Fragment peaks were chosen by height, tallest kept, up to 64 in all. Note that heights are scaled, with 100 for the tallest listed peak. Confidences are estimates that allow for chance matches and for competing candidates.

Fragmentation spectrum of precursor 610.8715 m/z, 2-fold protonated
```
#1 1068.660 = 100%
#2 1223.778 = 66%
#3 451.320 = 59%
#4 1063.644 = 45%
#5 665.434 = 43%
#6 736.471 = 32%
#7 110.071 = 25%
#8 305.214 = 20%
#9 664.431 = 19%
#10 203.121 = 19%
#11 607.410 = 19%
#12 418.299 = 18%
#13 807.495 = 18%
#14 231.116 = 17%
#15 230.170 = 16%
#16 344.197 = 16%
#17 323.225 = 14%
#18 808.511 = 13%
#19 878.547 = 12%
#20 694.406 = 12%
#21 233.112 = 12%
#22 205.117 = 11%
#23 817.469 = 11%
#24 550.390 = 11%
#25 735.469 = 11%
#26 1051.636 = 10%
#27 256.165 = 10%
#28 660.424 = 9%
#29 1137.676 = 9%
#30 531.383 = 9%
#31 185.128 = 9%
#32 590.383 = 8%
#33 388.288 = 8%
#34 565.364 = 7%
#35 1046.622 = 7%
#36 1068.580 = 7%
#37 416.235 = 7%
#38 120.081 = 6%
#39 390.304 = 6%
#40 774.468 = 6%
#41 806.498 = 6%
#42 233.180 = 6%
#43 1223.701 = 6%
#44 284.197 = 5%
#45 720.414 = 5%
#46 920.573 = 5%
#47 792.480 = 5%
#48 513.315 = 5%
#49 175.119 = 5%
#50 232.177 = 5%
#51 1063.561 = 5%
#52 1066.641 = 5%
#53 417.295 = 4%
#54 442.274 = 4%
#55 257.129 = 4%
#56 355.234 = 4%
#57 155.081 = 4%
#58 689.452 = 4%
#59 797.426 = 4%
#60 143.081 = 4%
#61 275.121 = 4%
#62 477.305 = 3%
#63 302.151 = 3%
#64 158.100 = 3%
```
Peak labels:
ion	m/z
y_1	451.320
y_2	550.390
y_3	607.410
y_4	664.431
y_5	735.469
y_6	806.498
b_2	231.116
b_3	344.197
y_3-NH3	590.383
a_2	203.121
internal LAA	256.165
internal VLA	284.197
internal VLAA	355.234
tag ion	305.214
Sequence: MVLAAAGGVK(+304.21) 0.99
Formula: C48[13C]7H98N12[15N]2O14S; Bond coverage: 8 of 9; From protein: Cytochrome b-c1 complex subunit 1, mitochondrial (Uqcrc1, Q68FY0)

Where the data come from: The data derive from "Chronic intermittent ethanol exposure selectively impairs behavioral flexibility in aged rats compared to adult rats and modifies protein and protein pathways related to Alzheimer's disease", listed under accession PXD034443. The sample was prepared from Rattus norvegicus. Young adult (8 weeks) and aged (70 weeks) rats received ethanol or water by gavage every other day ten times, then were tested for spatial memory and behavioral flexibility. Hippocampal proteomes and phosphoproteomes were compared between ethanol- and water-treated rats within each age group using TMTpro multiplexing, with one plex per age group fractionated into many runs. Sample conditions: material: hippocampus; time: young adult (8 weeks old at start); tmt mix: ethanol gavage and water gavage rats; fraction: 8. The peptides result from digestion with trypsin. Acquisition instrument: Q Exactive HF.